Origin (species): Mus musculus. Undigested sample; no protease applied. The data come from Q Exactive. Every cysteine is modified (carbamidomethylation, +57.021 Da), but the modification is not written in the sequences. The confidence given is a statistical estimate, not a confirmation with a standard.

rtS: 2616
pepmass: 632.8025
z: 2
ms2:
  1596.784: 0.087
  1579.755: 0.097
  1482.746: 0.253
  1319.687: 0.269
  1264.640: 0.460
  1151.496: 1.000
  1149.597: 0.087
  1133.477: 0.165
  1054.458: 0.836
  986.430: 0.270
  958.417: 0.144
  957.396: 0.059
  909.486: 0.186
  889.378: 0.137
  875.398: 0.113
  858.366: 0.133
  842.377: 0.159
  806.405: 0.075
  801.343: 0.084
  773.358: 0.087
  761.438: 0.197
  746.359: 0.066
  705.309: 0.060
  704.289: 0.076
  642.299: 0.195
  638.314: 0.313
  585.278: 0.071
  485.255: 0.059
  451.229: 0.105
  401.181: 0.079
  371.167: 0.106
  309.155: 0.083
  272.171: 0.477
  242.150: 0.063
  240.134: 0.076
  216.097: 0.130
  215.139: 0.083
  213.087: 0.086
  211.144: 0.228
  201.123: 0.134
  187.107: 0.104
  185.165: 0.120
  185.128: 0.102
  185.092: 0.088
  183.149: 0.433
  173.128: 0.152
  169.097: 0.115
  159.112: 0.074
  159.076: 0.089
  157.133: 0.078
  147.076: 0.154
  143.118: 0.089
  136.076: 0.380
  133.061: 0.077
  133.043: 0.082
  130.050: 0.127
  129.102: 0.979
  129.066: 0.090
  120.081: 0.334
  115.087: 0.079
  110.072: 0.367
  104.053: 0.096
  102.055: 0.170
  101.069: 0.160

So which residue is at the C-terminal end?
Phenylalanine, written F.

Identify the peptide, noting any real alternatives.
LPPDAEGPHGQF (very strong, 99%)

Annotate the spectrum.
- immonium E, 102.055
- immonium H, 110.072
- immonium F, 120.081
- a2, 183.149
- b2, 211.144
- y5, 585.278
- y6, 642.299
- y8, 842.377
- y9, 957.396
- y10, 1054.458

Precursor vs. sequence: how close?
The m/z calculates to 632.8015, so the error is +1.6 ppm.

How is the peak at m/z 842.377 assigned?
m/z 842.377 is identified as y8, representing the last 8 residues (AEGPHGQF), charge 1+.